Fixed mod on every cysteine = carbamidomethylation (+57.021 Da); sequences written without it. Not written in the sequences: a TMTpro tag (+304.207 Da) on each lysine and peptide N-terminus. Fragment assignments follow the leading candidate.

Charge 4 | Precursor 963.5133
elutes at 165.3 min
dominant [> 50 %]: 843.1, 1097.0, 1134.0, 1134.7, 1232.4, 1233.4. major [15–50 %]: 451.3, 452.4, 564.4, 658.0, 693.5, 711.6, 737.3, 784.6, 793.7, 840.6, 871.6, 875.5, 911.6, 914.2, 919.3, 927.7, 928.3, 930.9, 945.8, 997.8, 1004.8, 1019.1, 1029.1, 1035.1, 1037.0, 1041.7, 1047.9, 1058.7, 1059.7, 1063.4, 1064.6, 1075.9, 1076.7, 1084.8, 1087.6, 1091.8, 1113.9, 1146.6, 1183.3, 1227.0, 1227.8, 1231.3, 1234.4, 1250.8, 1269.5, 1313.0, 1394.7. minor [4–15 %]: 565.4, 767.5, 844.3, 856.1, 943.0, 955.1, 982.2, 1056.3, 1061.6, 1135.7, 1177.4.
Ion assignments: 451.3 is y1; 564.4 is y2; 711.6 is y3; 840.6 is y4; 927.7 is y5; 982.2 is y14^2+; 1269.5 is y20^2+; 1029.1 is y22^3+; 767.5 is b4; 658.0 is b6^2+; 737.3 is b8^2+; 843.1 is b10^2+; 871.6 is b11^2+; 1019.1 is b13^2+; 1177.4 is b16^2+; 1250.8 is b17^2+; 1394.7 is b20^2+; 1004.8 is b22^3+; 1047.9 is b23^3+; 693.5 is b7^2+ or y3-18; 793.7 is b9^2+ or y11^2+; 1134.0 is b15^2+ or y17^2+
Match: FISDKDASIVGFFDDSFSEAHSEFLK (0.99)
Molecular formula: C159[13C]21H267N33[15N]6O53
Calculated mass: 3849.9923 Da
Precursor error: +8.2 ppm
Bond coverage: 15 of 25
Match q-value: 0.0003
Protein match: Protein disulfide-isomerase A3 (PDIA3, P30101)
Observed mass: 3850.024 Da

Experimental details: Sample origin: Homo sapiens. Sample conditions: strain: Ramos; material: cells. Digest: trypsin. Dissociation method: CID. The fragment scans are low resolution (about ±0.5 m/z).